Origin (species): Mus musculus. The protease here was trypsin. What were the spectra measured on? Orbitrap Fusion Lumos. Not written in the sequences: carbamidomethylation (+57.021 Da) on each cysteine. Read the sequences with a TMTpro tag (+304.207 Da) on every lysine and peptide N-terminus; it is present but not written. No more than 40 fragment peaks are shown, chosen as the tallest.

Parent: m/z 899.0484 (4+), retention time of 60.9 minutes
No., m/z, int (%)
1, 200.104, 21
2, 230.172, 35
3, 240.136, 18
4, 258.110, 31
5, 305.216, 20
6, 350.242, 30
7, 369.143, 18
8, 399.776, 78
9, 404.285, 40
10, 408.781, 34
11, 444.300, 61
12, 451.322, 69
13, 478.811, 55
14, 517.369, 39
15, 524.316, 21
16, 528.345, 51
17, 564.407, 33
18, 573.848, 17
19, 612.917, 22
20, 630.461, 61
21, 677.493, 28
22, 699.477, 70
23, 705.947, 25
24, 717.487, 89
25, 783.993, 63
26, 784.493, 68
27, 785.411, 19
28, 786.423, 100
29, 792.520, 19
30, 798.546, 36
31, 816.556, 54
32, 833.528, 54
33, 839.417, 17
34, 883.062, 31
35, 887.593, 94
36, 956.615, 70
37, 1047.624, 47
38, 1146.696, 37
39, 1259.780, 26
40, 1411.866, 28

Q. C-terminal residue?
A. Residue: lysine (K).

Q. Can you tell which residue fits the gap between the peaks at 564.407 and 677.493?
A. It works out to 113.086, which fits leucine or isoleucine (L/I) (residue mass 113.084).

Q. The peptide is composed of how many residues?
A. The peptide has 25 residues.

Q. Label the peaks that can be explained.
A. y1 +K (451.322) | y2 +L (564.407) | y3 +L (677.493) | y4 +D (792.520) | y5²⁺ +K (612.917) | y7²⁺ +AD (705.947) | y9²⁺ +GV (783.993) | y10²⁺ +V (833.528) | y11²⁺ +V (883.062) | b1 +V (404.285) | b2 +L (517.369) | b4 +LS (717.487) | b5 +V (816.556) | b6 +A (887.593) | b7 +C (1047.624) | b8 +V (1146.696) | b9 +L (1259.780) | b4-H2O (699.477) | b5-H2O (798.546) | internal AQ (200.104) | internal QE (258.110) | intact tag (305.216) | y9²⁺+i (784.493)

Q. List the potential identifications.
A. VLLSVACVLAQEQLVVGVADKDLLK
Reliability: 99%

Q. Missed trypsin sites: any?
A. The missed-cleavage count is 1, with no cut after K21.

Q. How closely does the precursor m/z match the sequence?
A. The expected m/z is 899.0438, making the error +5.2 ppm.

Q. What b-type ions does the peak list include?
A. b1, b2, b4, b5, b6, b7, b8 and b9.